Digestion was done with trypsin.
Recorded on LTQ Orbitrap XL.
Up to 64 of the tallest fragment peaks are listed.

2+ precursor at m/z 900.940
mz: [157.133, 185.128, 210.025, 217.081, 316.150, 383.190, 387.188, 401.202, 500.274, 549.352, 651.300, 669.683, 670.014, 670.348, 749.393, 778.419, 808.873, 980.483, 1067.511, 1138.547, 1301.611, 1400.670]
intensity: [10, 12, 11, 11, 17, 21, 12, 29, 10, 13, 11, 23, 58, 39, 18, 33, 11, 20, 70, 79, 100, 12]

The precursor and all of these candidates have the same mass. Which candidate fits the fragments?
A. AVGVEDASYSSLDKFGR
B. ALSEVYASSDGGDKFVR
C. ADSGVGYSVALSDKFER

Chosen: B (ALSEVYASSDGGDKFVR). The b and y ions that match come to 0 for A, 12 for B and 0 for C.

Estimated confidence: 99%
Fragment annotation: 549.35 is y4, 778.42 is y7, 980.48 is y9, 1067.51 is y10, 1138.55 is y11, 1301.61 is y12, 651.30 is y12++, 1400.67 is y13, 808.87 is y15++, 185.13 is b2, 401.20 is b4, 500.27 is b5, 383.19 is b4-H2O, 157.13 is a2, 217.08 is internal SE, 316.15 is internal SEV